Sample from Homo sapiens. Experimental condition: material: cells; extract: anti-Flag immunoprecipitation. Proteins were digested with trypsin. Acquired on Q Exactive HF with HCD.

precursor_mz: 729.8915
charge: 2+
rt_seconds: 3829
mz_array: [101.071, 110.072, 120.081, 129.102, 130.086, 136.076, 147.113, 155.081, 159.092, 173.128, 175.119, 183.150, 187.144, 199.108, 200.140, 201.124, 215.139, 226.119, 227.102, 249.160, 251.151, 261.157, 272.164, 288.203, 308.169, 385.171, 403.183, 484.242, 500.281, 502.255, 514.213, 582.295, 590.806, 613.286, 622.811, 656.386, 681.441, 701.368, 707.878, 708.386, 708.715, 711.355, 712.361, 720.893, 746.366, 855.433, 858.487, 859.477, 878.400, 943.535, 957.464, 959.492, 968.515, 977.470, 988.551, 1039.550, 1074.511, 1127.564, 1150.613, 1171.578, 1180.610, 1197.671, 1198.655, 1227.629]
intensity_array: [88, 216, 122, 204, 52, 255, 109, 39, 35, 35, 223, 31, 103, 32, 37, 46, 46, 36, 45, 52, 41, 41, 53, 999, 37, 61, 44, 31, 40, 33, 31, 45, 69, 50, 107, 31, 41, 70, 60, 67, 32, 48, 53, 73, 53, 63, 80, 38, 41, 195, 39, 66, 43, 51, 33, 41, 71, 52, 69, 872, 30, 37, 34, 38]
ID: TLGMAISERPDLR
How sure: secure, 99%
Close rivals: none
Monoisotopic mass: 1457.7660 Da
Mass error: +1.6 ppm
Explained intensity: 47%
Bond coverage: 6 of 12
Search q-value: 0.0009
Protein match: RRP12-like protein (RRP12, Q5JTH9)
Position in protein: 646-658
Species: Homo sapiens
Observed mass: 1457.768 Da
Labelled peaks: 288.20 y2 | 1171.58 b11 | 175.12 y1 | 187.14 a2 | 720.89 precursor-H2O 2+ | 959.49 b9 | 855.43 y7-NH3 | 272.16 b3 | 201.12 internal-IS | 215.14 b2 | 968.52 y8-NH3 | 1039.55 y9-NH3 | 500.28 y4 | 1227.63 y11-NH3 | 173.13 internal-IS-CO | 656.39 y5